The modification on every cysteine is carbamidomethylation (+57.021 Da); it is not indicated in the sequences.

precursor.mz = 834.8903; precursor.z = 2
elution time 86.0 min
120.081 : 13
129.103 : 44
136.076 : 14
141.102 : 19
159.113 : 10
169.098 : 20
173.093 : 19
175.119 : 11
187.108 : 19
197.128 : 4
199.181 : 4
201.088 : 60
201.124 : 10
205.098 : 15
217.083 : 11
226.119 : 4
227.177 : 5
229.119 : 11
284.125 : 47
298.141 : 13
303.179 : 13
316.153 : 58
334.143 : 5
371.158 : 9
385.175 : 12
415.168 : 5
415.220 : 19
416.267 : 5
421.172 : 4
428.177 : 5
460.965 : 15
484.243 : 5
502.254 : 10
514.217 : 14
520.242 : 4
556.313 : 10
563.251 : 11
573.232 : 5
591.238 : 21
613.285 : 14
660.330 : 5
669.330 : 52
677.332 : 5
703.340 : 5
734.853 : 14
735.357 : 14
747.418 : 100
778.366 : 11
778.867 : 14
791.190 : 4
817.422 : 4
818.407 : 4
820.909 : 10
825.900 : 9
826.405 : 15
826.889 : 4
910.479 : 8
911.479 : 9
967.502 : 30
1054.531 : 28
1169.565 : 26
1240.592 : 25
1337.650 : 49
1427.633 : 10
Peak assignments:
ion	m/z
y_1	175.119
y_3	303.179
y_4	416.267
y_7	747.418
y_8	910.479
y_9	967.502
y_10	1054.531
y_11	1169.565
y_12	1240.592
y_13	1337.650
y_13++	669.330
y_14++	734.853
b_2	201.088
y_13-H2O++	660.330
a_2	173.093
internal PA-CO	141.102
internal PA	169.098
internal PAD	284.125
internal PADS	371.158
internal MPAD	415.168
internal PADSG	428.177
immonium Y	136.076
y_14++ M+1	735.357
y_8 M+1	911.479
Suggested sequence: AEMPADSGYPAYLGAR, firm, 99%
Modified residues: none
Precursor error: +2.8 ppm
Explained intensity: 56%
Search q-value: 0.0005
Cleavage: one end was not made by the enzyme
Residues the ladder does not order: A1-E2, P10-Y12, G14-A15

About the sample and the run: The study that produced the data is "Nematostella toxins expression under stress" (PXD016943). In terms of species, the sample is from Nematostella vectensis. Conditions of this sample: material: whole polyps (3 females pooled); strain: North Carolina population; treatment: control (20 °C, normal conditions). Cleavage enzyme: trypsin. Instrument and fragmentation method: Q Exactive, HCD.